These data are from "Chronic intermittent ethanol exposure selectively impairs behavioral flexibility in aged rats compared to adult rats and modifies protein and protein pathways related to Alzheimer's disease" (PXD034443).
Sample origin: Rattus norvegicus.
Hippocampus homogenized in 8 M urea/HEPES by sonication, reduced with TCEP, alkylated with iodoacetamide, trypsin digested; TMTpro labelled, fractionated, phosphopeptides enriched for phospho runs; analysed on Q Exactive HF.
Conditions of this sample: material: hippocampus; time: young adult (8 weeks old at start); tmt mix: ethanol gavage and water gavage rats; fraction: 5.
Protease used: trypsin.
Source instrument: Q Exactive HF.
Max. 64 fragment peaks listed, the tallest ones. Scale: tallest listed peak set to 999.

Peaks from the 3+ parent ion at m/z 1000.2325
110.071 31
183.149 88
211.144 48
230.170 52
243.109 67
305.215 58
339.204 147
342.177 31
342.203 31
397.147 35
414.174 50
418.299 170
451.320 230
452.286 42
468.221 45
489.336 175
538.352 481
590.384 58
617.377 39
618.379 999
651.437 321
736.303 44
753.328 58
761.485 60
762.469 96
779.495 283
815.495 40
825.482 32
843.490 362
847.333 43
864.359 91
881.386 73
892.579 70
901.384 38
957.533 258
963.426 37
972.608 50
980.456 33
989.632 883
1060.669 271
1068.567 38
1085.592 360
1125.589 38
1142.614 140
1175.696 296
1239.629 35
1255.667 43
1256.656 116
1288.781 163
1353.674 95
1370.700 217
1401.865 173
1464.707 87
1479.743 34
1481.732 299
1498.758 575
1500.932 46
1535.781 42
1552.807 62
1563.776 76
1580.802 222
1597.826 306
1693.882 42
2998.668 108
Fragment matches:
ion	m/z
y1 +K[+304.2071]	451.320
y2 +S	538.352
y3 +L	651.437
y4 +Q	779.495
y5 +I	892.579
y6 +P	989.632
y7 +A	1060.669
y8 +D	1175.696
y9 +L	1288.781
y10 +L	1401.865
y11 +V	1500.932
b1 +[+304.2071]-L	418.299
b2 +A	489.336
b3 +E	618.379
b5 +PQ	843.490
b6 +N	957.533
b7 +Q	1085.592
b8 +G	1142.614
b9 +N	1256.656
b10 +N	1370.700
b11 +Q	1498.758
b12 +V	1597.826
y4-H2O	761.485
y4-NH3	762.469
y6-NH3	972.608
b5-H2O	825.482
b7-NH3	1068.567
b8-NH3	1125.589
b9-NH3	1239.629
b10-NH3	1353.674
b11-NH3	1481.732
b12-NH3	1580.802
b13-NH3	1693.882
a3	590.384
a5	815.495
prec	2998.668
int. PI-CO	183.149
int. PI	211.144
int. QN	243.109
int. PIQ	339.204
int. NQV	342.177
int. LLD	342.203
int. NQGN	414.174
int. PIQL	452.286
int. PQNQ	468.221
whole tag	305.215
Assignment: [+304.2071]-LAEPQNQGNNQVLLDAPIQLSK[+304.2071]
Confidence in the match: very strong, 99%
Chemical formula: C119[13C]14H222N32[15N]4O41
Calculated mass: 2997.6744 Da
Precursor mass error: +0.4 ppm
Explained intensity: 90%
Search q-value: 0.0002
Source protein: ATP-binding cassette sub-family F member 3 (Abcf3, Q66H39)
Residues: 74-95
Protein's organism: Rattus norvegicus